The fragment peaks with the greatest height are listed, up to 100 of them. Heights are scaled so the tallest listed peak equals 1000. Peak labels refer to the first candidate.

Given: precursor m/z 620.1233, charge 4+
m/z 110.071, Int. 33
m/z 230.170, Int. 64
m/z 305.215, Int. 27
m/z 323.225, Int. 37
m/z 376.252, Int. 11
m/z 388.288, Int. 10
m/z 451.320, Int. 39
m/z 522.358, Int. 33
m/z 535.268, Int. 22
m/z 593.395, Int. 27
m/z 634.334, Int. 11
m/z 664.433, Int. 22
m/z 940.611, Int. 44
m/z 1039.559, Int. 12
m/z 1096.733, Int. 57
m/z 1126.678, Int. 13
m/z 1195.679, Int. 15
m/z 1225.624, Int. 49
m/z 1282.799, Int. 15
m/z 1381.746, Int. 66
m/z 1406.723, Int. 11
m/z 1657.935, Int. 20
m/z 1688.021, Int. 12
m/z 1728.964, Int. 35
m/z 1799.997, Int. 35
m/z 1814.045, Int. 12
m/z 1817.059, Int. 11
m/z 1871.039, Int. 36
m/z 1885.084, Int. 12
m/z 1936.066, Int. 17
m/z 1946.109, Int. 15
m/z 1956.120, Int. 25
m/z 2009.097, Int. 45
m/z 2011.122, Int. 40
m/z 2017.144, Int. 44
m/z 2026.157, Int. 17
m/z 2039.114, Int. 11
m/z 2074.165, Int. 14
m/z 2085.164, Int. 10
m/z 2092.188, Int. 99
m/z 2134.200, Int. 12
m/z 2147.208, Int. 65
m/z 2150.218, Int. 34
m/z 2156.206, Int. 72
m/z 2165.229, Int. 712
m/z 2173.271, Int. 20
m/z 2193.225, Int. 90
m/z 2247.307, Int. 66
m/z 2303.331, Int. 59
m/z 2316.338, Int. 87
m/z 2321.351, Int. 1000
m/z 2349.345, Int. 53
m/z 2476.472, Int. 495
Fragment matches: 451.320 is y1, 522.358 is y2, 593.395 is y3, 664.433 is y4, 1096.733 is y5, 1282.799 is y7, 376.252 is b1, 634.334 is b3, 1195.679 is b5, 1381.746 is b7, 1814.045 is b8, 1885.084 is b9, 1956.120 is b10, 305.215 is whole tag
Interpretation: [TMTpro]-AEEK[TMTpro]EADK[TMTpro]AAAK[TMTpro]
Probability: 0.90
Calculated monoisotopic mass: 2476.4643 Da
Precursor mass error: -0.1 ppm
Matched intensity: 10%
Bonds covered: 8 of 11

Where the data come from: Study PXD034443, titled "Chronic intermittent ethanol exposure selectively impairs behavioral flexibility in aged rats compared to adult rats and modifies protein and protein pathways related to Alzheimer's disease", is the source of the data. Derived from Rattus norvegicus. Proteins were cut into peptides with trypsin. Recorded on Q Exactive HF.